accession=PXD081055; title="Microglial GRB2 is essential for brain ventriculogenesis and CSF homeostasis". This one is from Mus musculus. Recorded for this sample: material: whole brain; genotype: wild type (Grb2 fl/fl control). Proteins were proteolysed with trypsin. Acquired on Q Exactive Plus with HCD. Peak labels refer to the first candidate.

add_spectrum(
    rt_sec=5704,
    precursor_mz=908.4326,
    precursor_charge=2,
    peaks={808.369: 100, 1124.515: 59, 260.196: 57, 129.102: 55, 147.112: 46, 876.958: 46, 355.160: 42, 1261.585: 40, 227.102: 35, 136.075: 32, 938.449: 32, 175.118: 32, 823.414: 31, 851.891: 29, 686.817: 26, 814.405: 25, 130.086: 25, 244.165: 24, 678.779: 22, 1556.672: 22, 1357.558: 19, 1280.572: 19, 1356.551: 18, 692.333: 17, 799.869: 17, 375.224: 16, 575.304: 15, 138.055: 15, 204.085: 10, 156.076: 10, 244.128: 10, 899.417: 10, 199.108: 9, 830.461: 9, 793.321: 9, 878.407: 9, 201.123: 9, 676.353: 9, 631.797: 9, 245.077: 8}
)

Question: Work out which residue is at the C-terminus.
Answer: The residue is lysine (K).

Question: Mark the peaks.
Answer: y(1)-H2O at 129.10, y(1)-NH3 at 130.09, y(1) at 147.11, internal PE-CO at 199.11, b(2) at 201.12, internal PE at 227.10, internal ED at 245.08, y(2) at 260.20, internal PEQ at 355.16, y(3) at 375.22, y(5) at 575.30, y(6) at 676.35, y(11)-NH3^2 at 686.82, b(6) at 692.33, internal PEQHWD at 793.32, y(13)-NH3^2 at 799.87, y(13)^2 at 808.37, y(7) at 823.41, y(14)^2 at 851.89, b(7) at 878.41, p-H2O^2 at 899.42, y(8) at 938.45, y(9) at 1124.52, y(10) at 1261.59, b(13) at 1556.67

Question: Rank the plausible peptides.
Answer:
* ISPEQHWDFTAEDLK (0.99)

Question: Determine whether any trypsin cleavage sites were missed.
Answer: Zero.

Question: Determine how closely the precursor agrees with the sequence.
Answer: Using the theoretical m/z of 908.4310, one obtains an error of +1.7 ppm.

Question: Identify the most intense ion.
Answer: m/z 808.369 is assigned as y(13)^2, that is, the last 13 residues (PEQHWDFTAEDLK), charge 2+.

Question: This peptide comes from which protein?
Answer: Dual specificity mitogen-activated protein kinase kinase 4 (Map2k4, P47809), residues 87 to 101.